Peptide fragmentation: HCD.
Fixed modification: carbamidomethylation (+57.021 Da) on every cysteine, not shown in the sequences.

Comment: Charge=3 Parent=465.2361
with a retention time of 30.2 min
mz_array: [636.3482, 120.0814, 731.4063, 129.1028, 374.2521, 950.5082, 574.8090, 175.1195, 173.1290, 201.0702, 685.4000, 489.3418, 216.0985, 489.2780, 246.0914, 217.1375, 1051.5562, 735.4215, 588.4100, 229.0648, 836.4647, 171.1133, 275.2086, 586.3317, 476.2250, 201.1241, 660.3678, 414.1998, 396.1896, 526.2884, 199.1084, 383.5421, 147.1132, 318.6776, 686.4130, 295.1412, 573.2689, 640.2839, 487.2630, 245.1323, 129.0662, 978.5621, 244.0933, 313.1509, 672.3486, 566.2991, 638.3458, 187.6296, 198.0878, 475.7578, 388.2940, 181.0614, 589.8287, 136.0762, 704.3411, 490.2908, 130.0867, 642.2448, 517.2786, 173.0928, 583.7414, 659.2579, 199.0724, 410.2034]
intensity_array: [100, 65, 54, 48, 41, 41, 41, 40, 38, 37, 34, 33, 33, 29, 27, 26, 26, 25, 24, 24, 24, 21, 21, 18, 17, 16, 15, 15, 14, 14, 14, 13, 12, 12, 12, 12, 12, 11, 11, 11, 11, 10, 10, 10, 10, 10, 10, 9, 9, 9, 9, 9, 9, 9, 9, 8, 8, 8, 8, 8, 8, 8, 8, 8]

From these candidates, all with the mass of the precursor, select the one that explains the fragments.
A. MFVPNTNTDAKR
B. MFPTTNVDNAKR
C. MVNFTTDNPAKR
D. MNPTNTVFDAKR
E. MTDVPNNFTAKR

Answer D: MNPTNTVFDAKR.

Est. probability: 0.99
Assigned peaks: imm F (120.0814), internal-PT-CO (171.1133), internal-TV-CO (173.1290), y1 (175.1195), y3^2 (187.6296), internal-TN-H2O (198.0878), internal-PT (199.1084), internal-TV (201.1241), internal-TN (216.0985), b2-NH3 (229.0648), b2 (246.0914), internal-NPT-H2O (295.1412), internal-NPT (313.1509), y5^2 (318.6776), y3 (374.2521), y10^3 (383.5421), internal-PTNT (414.1998), y8^2 (475.7578), y4 (489.2780), y9-H2O^2 (517.2786), y10-NH3^2 (566.2991), y10^2 (574.8090), y5 (636.3482), y6 (735.4215), y7 (836.4647), y8 (950.5082), y9 (1051.5562)